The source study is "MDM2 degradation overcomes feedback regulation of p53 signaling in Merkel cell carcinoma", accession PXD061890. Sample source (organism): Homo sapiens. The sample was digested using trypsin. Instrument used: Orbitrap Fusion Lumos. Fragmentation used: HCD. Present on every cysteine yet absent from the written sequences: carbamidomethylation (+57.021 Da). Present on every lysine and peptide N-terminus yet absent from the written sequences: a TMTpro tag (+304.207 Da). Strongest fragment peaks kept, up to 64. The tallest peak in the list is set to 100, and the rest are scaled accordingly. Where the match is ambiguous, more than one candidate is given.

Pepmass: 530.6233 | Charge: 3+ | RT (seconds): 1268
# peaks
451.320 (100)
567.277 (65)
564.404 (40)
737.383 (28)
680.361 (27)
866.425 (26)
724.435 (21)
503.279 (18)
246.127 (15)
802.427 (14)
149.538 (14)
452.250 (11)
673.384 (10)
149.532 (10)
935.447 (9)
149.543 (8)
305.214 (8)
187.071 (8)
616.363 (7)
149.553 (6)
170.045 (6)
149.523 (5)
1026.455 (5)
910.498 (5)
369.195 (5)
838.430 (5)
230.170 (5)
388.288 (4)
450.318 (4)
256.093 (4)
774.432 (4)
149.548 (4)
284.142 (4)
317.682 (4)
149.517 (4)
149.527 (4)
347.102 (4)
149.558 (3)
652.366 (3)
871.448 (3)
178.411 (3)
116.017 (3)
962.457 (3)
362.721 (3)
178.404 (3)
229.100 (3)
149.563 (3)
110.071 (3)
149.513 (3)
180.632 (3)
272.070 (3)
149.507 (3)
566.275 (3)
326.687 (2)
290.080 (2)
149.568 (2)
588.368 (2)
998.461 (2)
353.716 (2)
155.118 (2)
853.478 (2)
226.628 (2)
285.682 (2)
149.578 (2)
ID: M[+15.9949]DLGECLK (99%)
PTMs: oxidation on M1
Chemical formula: C55[13C]14H118N12[15N]4O21S2
Calculated mass: 1588.8450 Da
Error: +1.9 ppm
Backbone bonds with an ion: 7 of 7
Organism: Homo sapiens
Residues the ladder does not order: none
Fragment annotation: int. GE (187.071), int. EC-H2O (272.070), int. EC (290.080), cleaved tag (305.214), int. GEC (347.102), y3^2 (362.721), y1 (451.320), b1 (452.250), b2-CH4SO (503.279), y2 (564.404), b2 (567.277), b3-CH4SO (616.363), a3 (652.366), b4-CH4SO (673.384), b3 (680.361), y3 (724.435), b4 (737.383), b5-CH4SO (802.427), a5 (838.430), y4 (853.478), b5 (866.425), y5 (910.498), b6-CH4SO (962.457), a6 (998.461), b6 (1026.455)